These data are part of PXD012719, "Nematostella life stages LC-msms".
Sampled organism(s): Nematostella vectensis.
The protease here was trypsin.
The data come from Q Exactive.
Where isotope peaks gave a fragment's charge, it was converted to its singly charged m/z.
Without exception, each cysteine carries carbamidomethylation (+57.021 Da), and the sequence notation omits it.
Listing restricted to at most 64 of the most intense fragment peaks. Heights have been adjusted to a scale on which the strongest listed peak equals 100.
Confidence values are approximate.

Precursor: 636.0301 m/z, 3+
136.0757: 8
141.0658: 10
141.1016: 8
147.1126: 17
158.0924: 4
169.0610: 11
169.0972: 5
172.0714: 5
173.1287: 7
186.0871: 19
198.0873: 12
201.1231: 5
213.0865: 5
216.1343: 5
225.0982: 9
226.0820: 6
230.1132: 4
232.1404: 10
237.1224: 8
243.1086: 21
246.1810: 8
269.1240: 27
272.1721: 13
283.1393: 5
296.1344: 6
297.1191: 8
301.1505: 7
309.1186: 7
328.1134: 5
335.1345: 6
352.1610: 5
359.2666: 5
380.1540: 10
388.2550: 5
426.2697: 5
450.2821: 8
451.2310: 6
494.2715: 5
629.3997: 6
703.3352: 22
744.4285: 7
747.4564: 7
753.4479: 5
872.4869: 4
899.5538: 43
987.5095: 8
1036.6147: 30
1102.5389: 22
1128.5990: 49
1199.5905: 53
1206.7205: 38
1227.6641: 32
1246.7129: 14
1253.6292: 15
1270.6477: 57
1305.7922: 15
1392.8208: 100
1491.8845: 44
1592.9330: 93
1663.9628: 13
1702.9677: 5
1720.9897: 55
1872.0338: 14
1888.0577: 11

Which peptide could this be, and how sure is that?
ANGATVSVGIHPSKVEIVK, 99%

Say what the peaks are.
147.1126 -> y1, 158.0924 -> a2, 169.0610 -> b2-NH3, 172.0714 -> int NG, 173.1287 -> int TV-CO, 186.0871 -> b2, 201.1231 -> int TV, 216.1343 -> int SK, 225.0982 -> b3-H2O, 226.0820 -> b3-NH3, 230.1132 -> int GAT, 243.1086 -> b3, 246.1810 -> y2, 296.1344 -> b4-H2O, 297.1191 -> b4-NH3, 359.2666 -> y3, 450.2821 -> y8^2, 899.5538 -> y8, 1036.6147 -> y9, 1206.7205 -> y11, 1305.7922 -> y12, 1392.8208 -> y13, 1491.8845 -> y14, 1592.9330 -> y15, 1663.9628 -> y16, 1702.9677 -> y17-H2O, 1720.9897 -> y17

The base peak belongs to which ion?
The peak at m/z 1392.8208 belongs to y13, i.e. the last 13 residues (SVGIHPSKVEIVK), charge 1+.